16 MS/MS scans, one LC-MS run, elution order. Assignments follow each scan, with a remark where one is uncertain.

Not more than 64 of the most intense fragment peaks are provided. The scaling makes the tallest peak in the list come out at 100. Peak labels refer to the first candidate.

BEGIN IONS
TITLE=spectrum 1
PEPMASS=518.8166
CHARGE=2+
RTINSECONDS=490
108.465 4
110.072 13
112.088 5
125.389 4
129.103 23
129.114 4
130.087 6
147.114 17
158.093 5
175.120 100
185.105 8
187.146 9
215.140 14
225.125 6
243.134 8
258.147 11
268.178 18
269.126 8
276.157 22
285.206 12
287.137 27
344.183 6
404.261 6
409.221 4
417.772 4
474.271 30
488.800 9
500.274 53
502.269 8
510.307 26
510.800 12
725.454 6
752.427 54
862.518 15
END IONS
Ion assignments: 175.120: y1, 752.427: y6, 510.307: parent-17^2, 268.178: b2-17, 862.518: b7, 110.072: Imm-H, 285.206: b2, 725.454: b6, 112.088: Imm-R-17, 158.093: y1-17, 129.114: Imm-R
Proposed peptide: KRPVMLHR [fairly confident, 85%] or something else [doubtful, 15%]

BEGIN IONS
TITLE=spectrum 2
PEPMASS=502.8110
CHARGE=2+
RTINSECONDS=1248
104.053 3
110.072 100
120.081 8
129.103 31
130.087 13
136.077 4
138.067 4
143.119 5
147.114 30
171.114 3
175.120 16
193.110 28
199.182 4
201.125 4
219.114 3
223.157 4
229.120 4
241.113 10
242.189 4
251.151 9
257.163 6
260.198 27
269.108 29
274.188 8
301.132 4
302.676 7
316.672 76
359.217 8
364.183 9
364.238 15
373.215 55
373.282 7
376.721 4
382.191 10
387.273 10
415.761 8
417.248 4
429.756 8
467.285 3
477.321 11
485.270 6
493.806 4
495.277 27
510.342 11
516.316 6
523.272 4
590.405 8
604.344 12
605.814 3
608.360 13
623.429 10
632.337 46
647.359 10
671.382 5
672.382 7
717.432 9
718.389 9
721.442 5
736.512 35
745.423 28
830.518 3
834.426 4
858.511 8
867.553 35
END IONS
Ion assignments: 110.072: Imm-H, 316.672: b5^2, 373.215: b6^2, 632.337: b5, 867.553: y7, 736.512: y6, 129.103: y1-18, 147.114: y1, 269.108: b2, 745.423: b6, 260.198: y2, 495.277: b4, 364.238: int(LLH), 130.087: y1-17, 604.344: a5, 477.321: int(LLHL), 510.342: y4, 241.113: a2, 623.429: y5, 382.191: b3, 364.183: b3-18, 251.151: int(LH), 858.511: b7, 429.756: b7^2, 373.282: y3, 223.157: int(LH-28), 493.806: parent-18^2, 242.189: y2-18, 467.285: a4, 104.053: Imm-M
Proposed peptide: HMLLHLIK [confident, 99%]

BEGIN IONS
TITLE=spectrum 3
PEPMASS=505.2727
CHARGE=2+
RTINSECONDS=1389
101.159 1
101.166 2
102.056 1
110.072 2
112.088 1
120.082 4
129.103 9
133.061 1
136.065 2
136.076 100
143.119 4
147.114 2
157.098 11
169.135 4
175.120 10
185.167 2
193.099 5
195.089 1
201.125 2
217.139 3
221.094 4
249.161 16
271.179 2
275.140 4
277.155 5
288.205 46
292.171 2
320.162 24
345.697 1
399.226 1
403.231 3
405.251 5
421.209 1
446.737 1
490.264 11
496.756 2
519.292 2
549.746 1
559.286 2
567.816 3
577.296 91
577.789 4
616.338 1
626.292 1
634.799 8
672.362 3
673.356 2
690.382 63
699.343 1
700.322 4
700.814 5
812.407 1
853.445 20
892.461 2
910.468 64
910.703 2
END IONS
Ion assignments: 136.076: Imm-Y, 577.296: y5, 910.468: y8, 690.382: y6, 288.205: y2, 320.162: b3, 853.445: y7, 249.161: int(YL-28), 490.264: y4, 157.098: b2, 175.120: y1, 129.103: a2, 277.155: int(YL), 193.099: int(GY-28), 221.094: int(GY), 403.231: y3, 201.125: int(LS), 892.461: y8-18, 559.286: y5-18, 673.356: y6-17, 496.756: parent-17^2, 292.171: a3, 271.179: y2-17, 345.697: y6^2, 421.209: int(GYLS), 112.088: Imm-R-17
Proposed peptide: VGYLSSDLR [confident, 99%]

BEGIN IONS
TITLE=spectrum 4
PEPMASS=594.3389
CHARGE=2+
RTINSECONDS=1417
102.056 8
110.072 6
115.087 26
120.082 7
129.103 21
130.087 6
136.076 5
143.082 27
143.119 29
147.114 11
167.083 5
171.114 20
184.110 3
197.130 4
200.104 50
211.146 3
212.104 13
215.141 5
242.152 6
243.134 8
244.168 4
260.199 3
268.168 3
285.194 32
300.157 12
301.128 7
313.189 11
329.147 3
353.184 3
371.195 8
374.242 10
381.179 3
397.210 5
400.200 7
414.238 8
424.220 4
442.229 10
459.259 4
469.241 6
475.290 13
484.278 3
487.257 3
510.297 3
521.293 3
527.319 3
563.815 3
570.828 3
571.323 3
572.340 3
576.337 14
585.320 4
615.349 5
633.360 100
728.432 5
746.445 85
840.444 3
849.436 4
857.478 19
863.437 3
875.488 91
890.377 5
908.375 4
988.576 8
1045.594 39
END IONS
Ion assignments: 633.360: y7, 875.488: y9, 746.445: y8, 200.104: b3, 1045.594: y11, 285.194: a4, 143.119: int(GL-28), 143.082: b2, 115.087: a2, 129.103: y1-18, 171.114: int(GL), 857.478: y9-18, 576.337: y6, 475.290: y5, 300.157: int(GLE), 147.114: y1, 313.189: b4, 442.229: b5, 374.242: y4, 371.195: int(AGLE), 243.134: int(LE), 414.238: a5, 102.056: Imm-E, 988.576: y10, 242.152: int(AGL), 130.087: y1-17, 215.141: int(LE-28), 615.349: y7-18, 728.432: y8-18, 424.220: b5-18, 260.199: y2
Proposed peptide: AAGLELGTTGGIK [confident, 99%]

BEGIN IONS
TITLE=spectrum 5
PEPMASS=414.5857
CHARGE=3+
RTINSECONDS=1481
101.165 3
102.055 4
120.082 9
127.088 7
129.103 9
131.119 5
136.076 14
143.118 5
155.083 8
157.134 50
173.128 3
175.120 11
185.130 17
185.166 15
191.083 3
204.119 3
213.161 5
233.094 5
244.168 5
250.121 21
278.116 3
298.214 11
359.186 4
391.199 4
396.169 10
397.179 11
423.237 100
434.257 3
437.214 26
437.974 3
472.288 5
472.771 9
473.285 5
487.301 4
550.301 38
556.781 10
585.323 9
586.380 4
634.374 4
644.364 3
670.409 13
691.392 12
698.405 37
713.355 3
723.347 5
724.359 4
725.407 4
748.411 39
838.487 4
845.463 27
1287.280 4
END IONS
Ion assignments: 423.237: y8^2, 157.134: a2, 748.411: y7, 845.463: y8, 185.130: b2, 185.166: int(LV-28), 691.392: y6, 298.214: b3, 129.103: y1-18, 472.771: y9^2, 120.082: Imm-F, 155.083: int(PG), 127.088: int(PG-28), 213.161: int(LV), 244.168: y2, 634.374: y5, 487.301: y4
Proposed peptide: ALLVPGGFSRPK [confident, 99%]

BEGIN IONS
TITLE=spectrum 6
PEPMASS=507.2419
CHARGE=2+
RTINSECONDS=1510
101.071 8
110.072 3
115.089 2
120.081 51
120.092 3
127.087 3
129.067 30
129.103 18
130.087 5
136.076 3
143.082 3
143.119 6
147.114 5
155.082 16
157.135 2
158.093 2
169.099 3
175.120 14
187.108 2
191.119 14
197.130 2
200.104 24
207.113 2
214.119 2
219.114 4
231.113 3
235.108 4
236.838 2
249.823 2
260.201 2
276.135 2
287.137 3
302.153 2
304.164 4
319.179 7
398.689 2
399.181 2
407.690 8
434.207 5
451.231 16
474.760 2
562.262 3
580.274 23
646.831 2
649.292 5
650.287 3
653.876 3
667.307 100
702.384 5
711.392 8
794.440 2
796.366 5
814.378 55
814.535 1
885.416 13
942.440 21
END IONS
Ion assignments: 667.307: y5, 814.378: y6, 120.081: Imm-F, 129.067: b2, 200.104: b3, 580.274: y4, 942.440: y8, 451.231: y3, 191.119: int(AF-28), 175.120: y1, 885.416: y7, 407.690: y6^2, 101.071: a2, 649.292: y5-18, 434.207: b5, 796.366: y6-18, 304.164: y2, 219.114: int(AF), 235.108: int(FS), 287.137: y2-17, 562.262: y4-18, 650.287: y5-17, 207.113: int(FS-28), 276.135: int(GAF), 399.181: y6-17^2, 398.689: y6-18^2, 158.093: y1-17
Proposed peptide: AGAFSEFER [confident, 99%]

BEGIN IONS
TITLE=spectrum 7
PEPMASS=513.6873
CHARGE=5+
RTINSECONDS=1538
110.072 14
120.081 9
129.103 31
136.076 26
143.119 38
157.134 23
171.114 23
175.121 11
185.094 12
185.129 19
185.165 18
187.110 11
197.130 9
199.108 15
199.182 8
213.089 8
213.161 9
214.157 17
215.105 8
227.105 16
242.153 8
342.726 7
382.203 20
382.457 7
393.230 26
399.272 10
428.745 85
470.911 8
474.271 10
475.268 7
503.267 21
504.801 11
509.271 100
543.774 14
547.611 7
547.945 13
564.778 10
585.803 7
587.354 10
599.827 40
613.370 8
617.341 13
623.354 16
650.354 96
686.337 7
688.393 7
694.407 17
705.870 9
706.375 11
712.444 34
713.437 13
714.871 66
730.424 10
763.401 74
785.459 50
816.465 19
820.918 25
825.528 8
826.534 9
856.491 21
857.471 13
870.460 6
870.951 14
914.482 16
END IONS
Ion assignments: 509.271: y14^3, 650.354: y12^2, 763.401: y14^2, 714.871: y13^2, 599.827: y11^2, 712.444: b7, 820.918: y15^2, 914.482: y8, 110.072: Imm-H, 547.945: y15^3 isotope, 175.121: y1, 706.375: y13-17^2, 120.081: Imm-F, 705.870: y13-18^2, 825.528: b8, 547.611: y15^3, 870.460: y16^2
Proposed peptide: LKQGLTAIVDPETGARPFTSVHAR [fairly confident, 90%]

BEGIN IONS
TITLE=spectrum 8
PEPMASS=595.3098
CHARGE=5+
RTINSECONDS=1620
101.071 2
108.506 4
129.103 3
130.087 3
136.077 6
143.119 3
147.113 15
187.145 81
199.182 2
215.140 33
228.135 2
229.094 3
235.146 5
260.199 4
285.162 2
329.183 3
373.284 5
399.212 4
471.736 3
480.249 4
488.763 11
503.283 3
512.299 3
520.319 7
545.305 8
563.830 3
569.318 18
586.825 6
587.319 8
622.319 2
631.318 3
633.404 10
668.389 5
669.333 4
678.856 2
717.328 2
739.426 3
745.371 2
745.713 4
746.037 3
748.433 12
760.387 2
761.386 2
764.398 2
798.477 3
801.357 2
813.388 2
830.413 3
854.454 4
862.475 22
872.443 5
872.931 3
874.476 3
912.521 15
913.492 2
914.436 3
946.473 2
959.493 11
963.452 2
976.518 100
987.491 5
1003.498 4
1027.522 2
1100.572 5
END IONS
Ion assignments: 569.318: y5, 136.077: Imm-Y, 235.146: a2, 668.389: y6, 669.333: b17^3, 1003.498: b17^2, 854.454: y8, 399.212: y3, 739.426: y7, 512.299: y4, 631.318: b16^3, 285.162: y5^2, 761.386: y15-17^2, 946.473: b16^2, 745.371: b19^3
Proposed peptide: VYTFEKRPEFHALSGENLDAVGLSHR [fairly confident, 90%]

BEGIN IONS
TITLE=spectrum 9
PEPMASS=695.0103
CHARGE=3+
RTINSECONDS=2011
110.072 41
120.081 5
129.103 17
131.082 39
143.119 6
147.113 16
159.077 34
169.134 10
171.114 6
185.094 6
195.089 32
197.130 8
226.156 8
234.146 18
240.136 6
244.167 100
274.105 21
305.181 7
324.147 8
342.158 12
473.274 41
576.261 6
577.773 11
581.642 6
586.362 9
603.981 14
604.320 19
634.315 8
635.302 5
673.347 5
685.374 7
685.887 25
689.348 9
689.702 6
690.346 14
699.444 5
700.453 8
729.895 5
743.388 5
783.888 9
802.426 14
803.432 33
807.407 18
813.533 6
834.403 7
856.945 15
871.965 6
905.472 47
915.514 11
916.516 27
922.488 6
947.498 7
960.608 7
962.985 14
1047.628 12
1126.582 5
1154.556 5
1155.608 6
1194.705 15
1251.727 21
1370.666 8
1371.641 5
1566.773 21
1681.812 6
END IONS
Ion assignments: 244.167: y2, 905.472: y16^2, 131.082: a2, 159.077: b2, 274.105: b3, 604.320: y16^3 isotope, 807.407: y14^2, 129.103: y1-18, 147.113: y1, 856.945: y15^2, 603.981: y16^3, 962.985: y17^2, 226.156: y2-18, 685.374: y12^2
Proposed peptide: SADPVEDDRLAEELLADPK [fairly confident, 90%]
Probably mixed in: HGFSFIILPAASK [z=2] - 195.089: b2, 234.146: y2, 305.181: y3, 342.158: b3, 473.274: y5, 576.261: b5, 586.362: y6, 689.348: b6, 699.444: y7, 802.426: b7, 915.514: b8

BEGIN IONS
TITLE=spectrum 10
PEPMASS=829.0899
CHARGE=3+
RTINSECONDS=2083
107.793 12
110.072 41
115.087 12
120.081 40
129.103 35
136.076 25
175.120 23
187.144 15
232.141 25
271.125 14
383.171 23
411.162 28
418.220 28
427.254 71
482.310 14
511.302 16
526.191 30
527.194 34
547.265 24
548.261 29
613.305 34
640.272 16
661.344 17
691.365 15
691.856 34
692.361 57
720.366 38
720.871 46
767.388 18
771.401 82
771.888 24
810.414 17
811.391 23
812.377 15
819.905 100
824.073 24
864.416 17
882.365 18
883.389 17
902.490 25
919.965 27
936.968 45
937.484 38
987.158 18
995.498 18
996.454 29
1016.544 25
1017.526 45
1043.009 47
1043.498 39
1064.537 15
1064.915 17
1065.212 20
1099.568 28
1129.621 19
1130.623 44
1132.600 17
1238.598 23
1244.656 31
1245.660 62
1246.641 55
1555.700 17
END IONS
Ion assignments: 427.254: y7^2, 1043.009: y17^2, 936.968: y15^2, 120.081: Imm-F, 613.305: b5, 1244.656: y10, 1099.568: y18^2, 136.076: Imm-Y, 175.120: y1, 271.125: b2-17, 482.310: y4
Proposed peptide: MRLPDGNYFFIYDNTRPIPR [fairly confident, 90%]

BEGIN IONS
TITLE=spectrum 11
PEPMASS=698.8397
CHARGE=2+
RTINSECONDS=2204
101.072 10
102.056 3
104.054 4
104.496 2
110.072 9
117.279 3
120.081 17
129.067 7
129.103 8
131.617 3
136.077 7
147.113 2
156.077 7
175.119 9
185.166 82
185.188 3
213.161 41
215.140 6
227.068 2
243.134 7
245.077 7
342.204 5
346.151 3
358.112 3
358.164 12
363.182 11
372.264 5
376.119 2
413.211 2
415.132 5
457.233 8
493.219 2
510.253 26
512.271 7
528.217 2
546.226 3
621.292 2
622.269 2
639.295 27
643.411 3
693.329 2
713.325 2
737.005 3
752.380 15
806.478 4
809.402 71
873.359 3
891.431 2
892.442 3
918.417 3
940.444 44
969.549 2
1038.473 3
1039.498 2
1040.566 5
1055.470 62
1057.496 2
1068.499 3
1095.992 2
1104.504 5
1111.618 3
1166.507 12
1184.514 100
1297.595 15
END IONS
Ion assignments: 1184.514: y10, 185.166: a2, 809.402: y7, 1055.470: y9, 940.444: y8, 213.161: b2, 639.295: y5, 510.253: y4, 120.081: Imm-F, 752.380: y6, 1297.595: y11, 1166.507: y10-18, 358.164: int(LED), 363.182: y3, 175.119: y1, 457.233: b4, 243.134: int(LE), 245.077: int(ED), 215.140: int(LE-28), 342.204: b3, 104.054: Imm-M, 102.056: Imm-E, 622.269: y5-17, 376.119: int(EDM), 227.068: int(ED-18)
Proposed peptide: VLEDMGLEFGMR [confident, 99%]
Probably mixed in: QSDENIADLAAYYASLPKK [z=3] - 147.113: y1, 372.264: y3, 806.478: y7, 873.359: b8, 969.549: y8, 1111.618: y10

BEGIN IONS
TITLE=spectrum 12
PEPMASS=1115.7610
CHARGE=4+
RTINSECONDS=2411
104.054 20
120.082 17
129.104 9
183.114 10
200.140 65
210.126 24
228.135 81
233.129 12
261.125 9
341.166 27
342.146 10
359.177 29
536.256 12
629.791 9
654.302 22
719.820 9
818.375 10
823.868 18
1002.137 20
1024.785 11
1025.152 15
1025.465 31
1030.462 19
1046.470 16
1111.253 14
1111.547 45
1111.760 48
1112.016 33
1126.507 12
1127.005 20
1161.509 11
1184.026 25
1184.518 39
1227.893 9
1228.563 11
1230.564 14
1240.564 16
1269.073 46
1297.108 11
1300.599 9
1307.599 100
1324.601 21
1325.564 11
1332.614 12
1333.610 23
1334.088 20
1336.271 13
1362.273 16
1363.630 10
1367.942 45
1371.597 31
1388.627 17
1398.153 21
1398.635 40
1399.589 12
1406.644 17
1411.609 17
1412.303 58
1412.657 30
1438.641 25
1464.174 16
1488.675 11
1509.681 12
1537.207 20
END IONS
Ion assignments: 1307.599: y14, 228.135: b2, 200.140: a2, 1269.073: y25^2, 1367.942: y37^3, 1398.635: b23-18^2, 1184.518: y23^2 isotope, 1371.597: b11-17, 1025.465: y10, 359.177: b3, 341.166: b3-18, 1438.641: y15, 1184.026: y23^2, 210.126: b2-18, 654.302: y14^2, 1324.601: y26-17^2, 1127.005: y22^2 isotope, 104.054: Imm-M, 823.868: y17^2, 1406.644: y27^2, 1411.609: y38^3, 1388.627: b11, 120.082: Imm-F, 1240.564: y24^2, 1111.253: parent-18^4, 536.256: int(PYFQ), 1509.681: y16, 1126.507: y22^2, 1024.785: y29^3, 342.146: b3-17, 129.104: y1-18, 719.820: y15^2, 261.125: y2-17
Proposed peptide: QVMPYYDRYTAPYFQGIDYDVVEHAMPGGATSSSQEGAMK [fairly confident, 90%]

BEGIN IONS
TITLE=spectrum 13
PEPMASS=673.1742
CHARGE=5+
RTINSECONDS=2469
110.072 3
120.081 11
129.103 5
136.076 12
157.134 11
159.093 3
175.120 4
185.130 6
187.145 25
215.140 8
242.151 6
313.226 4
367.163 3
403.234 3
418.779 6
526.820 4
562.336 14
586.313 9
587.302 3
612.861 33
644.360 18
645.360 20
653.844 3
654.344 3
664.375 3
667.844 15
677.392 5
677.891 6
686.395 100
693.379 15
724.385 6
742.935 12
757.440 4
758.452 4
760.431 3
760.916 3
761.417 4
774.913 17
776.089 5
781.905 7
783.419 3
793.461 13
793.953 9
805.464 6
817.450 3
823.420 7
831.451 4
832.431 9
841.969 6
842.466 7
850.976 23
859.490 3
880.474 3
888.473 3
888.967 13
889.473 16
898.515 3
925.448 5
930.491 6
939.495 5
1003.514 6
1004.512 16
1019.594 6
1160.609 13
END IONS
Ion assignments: 686.395: y12^2, 612.861: y11^2, 187.145: a2, 850.976: y15^2, 774.913: b14^2, 889.473: b16^2 isotope, 693.379: b13^2, 562.336: y10^2, 793.461: y14^2, 888.967: b16^2, 136.076: Imm-Y, 742.935: y13^2, 120.081: Imm-F, 215.140: b2, 842.466: y15-17^2, 677.891: y12-18^2 isotope, 930.491: b17-18^2, 1019.594: b9, 841.969: y15-18^2, 418.779: y7^2, 939.495: b17^2, 677.392: y12-18^2, 526.820: y9^2, 831.451: b15^2, 175.120: y1, 367.163: int(PGPD), 110.072: Imm-H, 898.515: y16-18^2
Proposed peptide: TIPKESLHLPGPDYLDTIFTATDRPVPVIR [fairly confident, 90%]
Probably mixed in: AIGVDMLPAMLGR [z=2] - 185.130: b2, 242.151: b3, 644.360: y6, 757.440: y7, 1003.514: y9

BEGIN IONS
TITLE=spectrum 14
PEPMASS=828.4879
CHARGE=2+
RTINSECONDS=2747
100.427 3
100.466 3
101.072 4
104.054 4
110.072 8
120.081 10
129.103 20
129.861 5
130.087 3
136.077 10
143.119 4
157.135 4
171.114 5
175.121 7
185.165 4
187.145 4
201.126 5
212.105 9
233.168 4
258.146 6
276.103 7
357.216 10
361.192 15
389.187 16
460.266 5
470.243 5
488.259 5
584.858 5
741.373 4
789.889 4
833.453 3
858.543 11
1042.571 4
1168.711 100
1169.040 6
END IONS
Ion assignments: 1168.711: y11, 389.187: b4, 361.192: a4, 858.543: y8, 357.216: int(SGLV), 212.105: int(PN), 276.103: b3, 175.121: y1, 258.146: int(SGL), 584.858: y11^2, 470.243: b5-18, 488.259: b5, 171.114: int(GL), 143.119: int(GL-28), 104.054: Imm-M
Proposed peptide: MSGLVPNVSVIVATIR [fairly confident, 90%]

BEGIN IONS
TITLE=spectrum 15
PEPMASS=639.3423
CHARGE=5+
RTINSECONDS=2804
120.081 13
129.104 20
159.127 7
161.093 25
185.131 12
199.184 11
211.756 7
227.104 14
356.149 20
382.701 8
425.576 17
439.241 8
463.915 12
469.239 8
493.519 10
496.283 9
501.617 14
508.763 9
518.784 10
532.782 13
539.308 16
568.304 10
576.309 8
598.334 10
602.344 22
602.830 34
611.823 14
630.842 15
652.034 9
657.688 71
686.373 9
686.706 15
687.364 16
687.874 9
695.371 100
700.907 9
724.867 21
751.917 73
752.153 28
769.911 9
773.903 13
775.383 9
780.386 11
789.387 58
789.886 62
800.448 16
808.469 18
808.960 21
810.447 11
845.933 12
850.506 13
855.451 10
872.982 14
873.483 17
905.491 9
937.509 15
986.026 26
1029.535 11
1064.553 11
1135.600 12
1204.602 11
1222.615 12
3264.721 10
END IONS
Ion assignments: 695.371: y13^2, 751.917: y14^2, 657.688: y18^3, 789.886: b14^2 isotope, 789.387: b14^2, 986.026: y18^2, 161.093: a2, 602.344: y11^2, 724.867: b13^2, 356.149: int(PEE), 129.104: y1-18, 808.469: y15^2, 873.483: y16^2 isotope, 425.576: y12^3, 539.308: y15^3, 686.706: y19^3, 937.509: y17^2, 227.104: int(PE), 611.823: b11^2, 501.617: y14^3, 872.982: y16^2, 120.081: Imm-F, 532.782: b9^2, 185.131: int(LA), 845.933: b15^2, 1222.615: b11, 1135.600: b10, 463.915: y13^3, 1064.553: b9, 1204.602: b11-18, 780.386: b14-18^2, 1029.535: y19^2, 568.304: b10^2, 905.491: y8, 686.373: y13-18^2, 508.763: y9-17^2, 576.309: y5
Proposed peptide: TSDFLHHLLASPEELLDAGLKESLRSEGK [fairly confident, 90%]

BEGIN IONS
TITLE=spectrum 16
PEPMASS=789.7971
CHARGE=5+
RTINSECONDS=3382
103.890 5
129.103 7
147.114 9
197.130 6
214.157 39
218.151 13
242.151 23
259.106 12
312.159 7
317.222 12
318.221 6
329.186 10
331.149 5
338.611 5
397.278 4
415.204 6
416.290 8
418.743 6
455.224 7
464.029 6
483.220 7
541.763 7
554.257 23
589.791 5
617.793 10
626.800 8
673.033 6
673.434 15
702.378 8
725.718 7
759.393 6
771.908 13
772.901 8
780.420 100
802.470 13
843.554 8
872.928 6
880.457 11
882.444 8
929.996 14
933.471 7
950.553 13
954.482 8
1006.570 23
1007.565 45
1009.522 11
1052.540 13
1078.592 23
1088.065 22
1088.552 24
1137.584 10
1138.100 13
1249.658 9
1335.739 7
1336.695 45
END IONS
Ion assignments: 554.257: b5, 1088.065: y21^2, 929.996: y17^2, 1052.540: y20^2, 880.457: y16^2, 1137.584: y22^2, 882.444: b8, 626.800: b12-18^2, 933.471: y8-18, 725.718: y21^3, 541.763: b10^2, 673.033: y19^3, 418.743: y7^2
Proposed peptide: STDHINTIAESTAGAMAVASSAVTDLAHLASDLKTSMTR [tentative, 60%] or something else [tentative, 40%]
Probably mixed in: QISGNAGFEGSIVVAK [z=2] - 147.114: y1, 218.151: y2, 242.151: b2, 317.222: y3, 329.186: b3, 416.290: y4, 802.470: y8, 1006.570: y10

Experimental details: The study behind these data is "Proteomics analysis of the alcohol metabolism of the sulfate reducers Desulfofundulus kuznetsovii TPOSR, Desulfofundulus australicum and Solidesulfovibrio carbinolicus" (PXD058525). Label-free proteomics of sulfate-reducing bacteria grown on different alcohols as electron donors, with lactate as a non-alcohol control, to identify the alcohol dehydrogenases and aldehyde oxidoreductases used. Desulfofundulus kuznetsovii TPOSR was grown on methanol, ethanol, propanediols, butanol, pentanol and heptanol, with and without cobalt and vitamin B12. Desulfofundulus australicum and Solidesulfovibrio carbinolicus were grown on methanol, ethanol and lactate, in biological triplicates. Recorded for this sample: material: cells; genotype: wild type; treatment: electron donor: methanol; dose: 20 mM; medium: sulfate basal medium with cobalt and vitamin B12; time: mid-exponential phase. Digestion enzyme: trypsin. The mass spectrometer used was Orbitrap Exploris 480, with HCD as the fragmentation method.